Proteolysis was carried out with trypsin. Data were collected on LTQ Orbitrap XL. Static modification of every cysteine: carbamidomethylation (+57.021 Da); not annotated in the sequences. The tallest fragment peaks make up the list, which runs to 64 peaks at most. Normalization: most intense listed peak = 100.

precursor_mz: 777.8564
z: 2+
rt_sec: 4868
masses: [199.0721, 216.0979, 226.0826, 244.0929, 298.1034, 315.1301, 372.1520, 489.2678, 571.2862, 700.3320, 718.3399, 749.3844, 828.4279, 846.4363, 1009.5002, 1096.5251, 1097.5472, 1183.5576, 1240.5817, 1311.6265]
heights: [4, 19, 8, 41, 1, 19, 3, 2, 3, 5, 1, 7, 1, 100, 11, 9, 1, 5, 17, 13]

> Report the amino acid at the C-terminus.
That is lysine (K).

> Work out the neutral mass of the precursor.
By the relation M = (m/z − 1.00728) × 2, M is 1553.698 Da.

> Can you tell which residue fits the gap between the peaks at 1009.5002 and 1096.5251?
Measured gap 87.0249 versus residue mass 87.0320: a match to serine (S).

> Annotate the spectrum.
y4+ 489.2678, y6+ +PY 749.3844, y7+ +P 846.4363, y8+ +Y 1009.5002, y9+ +S 1096.5251, y10+ +S 1183.5576, y11+ +G 1240.5817, y12+ +A 1311.6265, b2+ +NE 244.0929, b3+ +A 315.1301, b4+ +G 372.1520, y7-H2O+ 828.4279, b2-H2O+ 226.0826, b3-NH3+ 298.1034, a2+ 216.0979, int. PPYNV 571.2862, int. PPYNVE 700.3320

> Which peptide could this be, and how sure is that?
{"NEAGSSYPPYNVEK": "99%"}

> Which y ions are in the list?
y4, y6, y7, y8, y9, y10, y11 and y12.